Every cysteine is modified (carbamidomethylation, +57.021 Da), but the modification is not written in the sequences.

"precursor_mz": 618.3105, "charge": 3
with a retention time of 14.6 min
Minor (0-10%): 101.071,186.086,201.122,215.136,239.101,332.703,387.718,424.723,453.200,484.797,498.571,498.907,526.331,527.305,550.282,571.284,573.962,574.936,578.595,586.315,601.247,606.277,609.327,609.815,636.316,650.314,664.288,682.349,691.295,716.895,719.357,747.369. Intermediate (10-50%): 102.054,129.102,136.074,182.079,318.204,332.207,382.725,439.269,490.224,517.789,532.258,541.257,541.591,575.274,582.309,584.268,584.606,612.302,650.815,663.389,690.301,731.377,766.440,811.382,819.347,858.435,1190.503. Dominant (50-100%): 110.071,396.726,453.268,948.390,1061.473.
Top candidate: RKLQHELEEAEERAD
Est. probability: 99%
Alternatives: none in contention
Mods: none
Elemental formula: C76H125N25O29
Monoisotopic mass: 1851.9075 Da
Error: +1.2 ppm
Explained intensity: 56%
Bonds covered: 7 of 14
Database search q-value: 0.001
Observed mass: 1851.910 Da
Cleavage: one end was not made by the enzyme
Order not shown by the fragments: R1-Q4, A10-E11, E12-D15
Annotation: y4 490.224, y6 690.301, y7 819.347, y8 948.390, y9 1061.473, y10 1190.503, y11++ 664.288, b5++ 332.207, b6++ 396.726, b7++ 453.268, b8++ 517.789, b9++ 582.309, b11++ 682.349, y5-H2O 601.247, b6-H2O++ 387.718, precursor-H2O+++ 612.302, imm(Q) 101.071, imm(E) 102.054, imm(H) 110.071

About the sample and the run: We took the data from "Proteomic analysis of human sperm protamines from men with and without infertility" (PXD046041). The biological source of the sample is Homo sapiens. The study assesses protamine isoforms and post-translational modifications in human sperm to find how they differ in infertile men with reduced sperm motility or low sperm count. Sperm from fertile normozoospermic men, infertile asthenozoospermic men and infertile oligoasthenoteratozoospermic men were analysed by top-down and bottom-up LC-MS. These bottom-up runs digest gel-isolated protamine bands with trypsin, chymotrypsin or elastase. Recorded for this sample: material: sperm; extract: acid-extracted protamines, gel bands of protamine 1 and 2. Proteolysis was carried out with chymotrypsin. These spectra were measured on Orbitrap Fusion Lumos.